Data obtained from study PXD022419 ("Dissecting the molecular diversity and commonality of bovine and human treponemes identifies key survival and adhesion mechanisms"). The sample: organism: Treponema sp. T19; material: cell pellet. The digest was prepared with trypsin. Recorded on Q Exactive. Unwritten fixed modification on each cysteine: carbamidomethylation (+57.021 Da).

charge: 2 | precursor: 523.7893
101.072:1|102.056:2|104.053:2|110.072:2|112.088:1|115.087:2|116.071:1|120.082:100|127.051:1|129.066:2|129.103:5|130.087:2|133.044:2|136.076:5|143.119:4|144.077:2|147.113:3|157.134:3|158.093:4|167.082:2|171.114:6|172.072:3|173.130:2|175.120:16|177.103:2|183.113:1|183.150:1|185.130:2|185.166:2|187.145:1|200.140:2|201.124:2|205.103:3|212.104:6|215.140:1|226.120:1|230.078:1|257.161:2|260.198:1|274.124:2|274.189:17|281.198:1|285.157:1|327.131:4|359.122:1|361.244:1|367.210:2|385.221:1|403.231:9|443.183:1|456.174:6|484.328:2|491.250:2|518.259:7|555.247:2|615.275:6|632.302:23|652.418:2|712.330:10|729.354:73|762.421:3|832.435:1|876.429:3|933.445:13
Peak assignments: 147.113 is y1; 260.198 is y2; 361.244 is y3; 762.421 is y6; 172.072 is b2; 285.157 is b3; 129.103 is y1-H2O; 130.087 is y1-NH3; 144.077 is a2; 257.161 is a3; 101.072 is imm. Q; 133.044 is imm. C(cam)
Putative peptide: NGICLQTLK 0.90
Mods: only the fixed ones; Elemental formula: C44H79N13O14S; Theoretical neutral mass: 1045.5590 Da; Precursor mass error: +4.8 ppm; Bond coverage: 5 of 8; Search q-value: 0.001; Protein: Uncharacterized protein (TPE_1274, S6A8G1); Order not fixed by the main ion series: N1-G2, C4-Q6
Apparently also in the isolation window: LGFPNDEVR [z=2] - 171.114 is b2; 175.120 is y1; 274.189 is y2; 403.231 is y3; 518.259 is y4; 632.302 is y5; 729.354 is y6; 876.429 is y7; 933.445 is y8